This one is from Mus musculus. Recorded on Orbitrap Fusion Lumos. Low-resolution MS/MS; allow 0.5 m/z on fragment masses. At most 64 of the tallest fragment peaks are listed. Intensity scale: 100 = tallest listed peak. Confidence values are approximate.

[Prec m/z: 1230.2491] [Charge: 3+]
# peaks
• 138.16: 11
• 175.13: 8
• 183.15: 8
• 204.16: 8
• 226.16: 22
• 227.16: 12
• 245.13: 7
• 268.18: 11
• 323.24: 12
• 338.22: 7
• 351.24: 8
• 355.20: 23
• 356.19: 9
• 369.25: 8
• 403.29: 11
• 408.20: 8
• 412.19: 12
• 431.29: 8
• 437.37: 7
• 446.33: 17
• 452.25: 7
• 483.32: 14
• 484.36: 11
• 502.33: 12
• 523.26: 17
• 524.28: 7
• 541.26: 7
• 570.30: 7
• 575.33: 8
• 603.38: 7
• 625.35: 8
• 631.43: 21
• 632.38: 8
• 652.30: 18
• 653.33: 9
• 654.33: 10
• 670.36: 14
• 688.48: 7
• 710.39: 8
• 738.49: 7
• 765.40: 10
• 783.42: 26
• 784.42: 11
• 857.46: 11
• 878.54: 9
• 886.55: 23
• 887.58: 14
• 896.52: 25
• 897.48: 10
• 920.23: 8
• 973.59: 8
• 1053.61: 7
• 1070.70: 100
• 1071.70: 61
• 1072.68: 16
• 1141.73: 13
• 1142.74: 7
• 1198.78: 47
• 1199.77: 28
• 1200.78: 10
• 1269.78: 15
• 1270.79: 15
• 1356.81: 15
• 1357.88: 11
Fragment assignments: 175.13 y1+, 446.33 y4+, 575.33 y5+, 688.48 y6+, 886.55 y8+, 973.59 y9+, 1070.70 y10+, 1141.73 y11+, 1198.78 y12+, 1269.78 y13+, 1356.81 y14+, 920.23 y19++, 524.28 b5+, 631.43 b12++, 245.13 y2-NH3+, 1053.61 y10-NH3+, 369.25 b4-H3PO4+, 541.26 b6-H3PO4+, 670.36 b7-H3PO4+, 783.42 b8-H3PO4+, 896.52 b9-H3PO4+, 784.42 b8-H3PO4+ M+1, 887.58 y8+ M+1, 897.48 b9-H3PO4+ M+1, 1071.70 y10+ M+1, 1142.74 y11+ M+1, 1199.77 y12+ M+1, 1357.88 y14+ M+1
Top candidate: EGS(ph)LGDELLPLGYAEPEPQEGASAGAPSPTLELASR (more likely than not, 75%); alternatively EGSLGDELLPLGY(ph)AEPEPQEGASAGAPSPTLELASR (less likely, 15%); alternatively EGSLGDELLPLGYAEPEPQEGAS(ph)AGAPSPTLELASR (less likely, 5%)
These differ only in where the modification sits.
Observed mass: 3687.725 Da